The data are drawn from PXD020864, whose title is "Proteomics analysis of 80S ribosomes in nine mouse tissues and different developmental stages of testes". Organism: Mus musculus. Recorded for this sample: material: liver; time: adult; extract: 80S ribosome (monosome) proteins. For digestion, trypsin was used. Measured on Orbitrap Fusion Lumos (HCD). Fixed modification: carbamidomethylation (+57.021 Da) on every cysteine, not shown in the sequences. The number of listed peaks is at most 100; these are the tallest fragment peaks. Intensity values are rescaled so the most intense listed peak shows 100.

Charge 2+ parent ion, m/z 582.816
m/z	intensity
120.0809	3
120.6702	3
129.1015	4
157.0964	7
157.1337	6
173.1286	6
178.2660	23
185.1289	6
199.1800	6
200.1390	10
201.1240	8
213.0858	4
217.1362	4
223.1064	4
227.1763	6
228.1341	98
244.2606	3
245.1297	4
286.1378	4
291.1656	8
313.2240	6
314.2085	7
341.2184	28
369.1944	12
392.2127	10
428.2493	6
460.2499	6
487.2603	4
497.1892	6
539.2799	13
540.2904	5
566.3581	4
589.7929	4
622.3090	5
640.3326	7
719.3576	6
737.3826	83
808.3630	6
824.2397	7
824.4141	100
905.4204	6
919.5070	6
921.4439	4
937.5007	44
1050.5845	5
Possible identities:
  (+43.01)-ALLSPTFTSGK	probable, 85%
Formula: C52H85N13O17
Bonds covered: 8 of 10
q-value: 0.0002
Precursor neutral mass: 1163.617 Da
Order not fixed by the main ion series: S9-K11
Peak assignments: 120.0809 immonium F, 129.1015 y1-H2O, 173.1286 internal-LS-CO, 199.1800 internal-LL-CO, 200.1390 a2, 201.1240 internal-LS, 227.1763 internal-LL, 228.1341 b2, 286.1378 internal-SPT, 291.1656 y3, 313.2240 a3, 314.2085 internal-LLS, 341.2184 b3, 369.1944 y7 2+, 392.2127 y4, 428.2493 b4, 460.2499 y9-H2O 2+, 539.2799 y5, 640.3326 y6, 737.3826 y7, 824.4141 y8, 937.5007 y9, 1050.5845 y10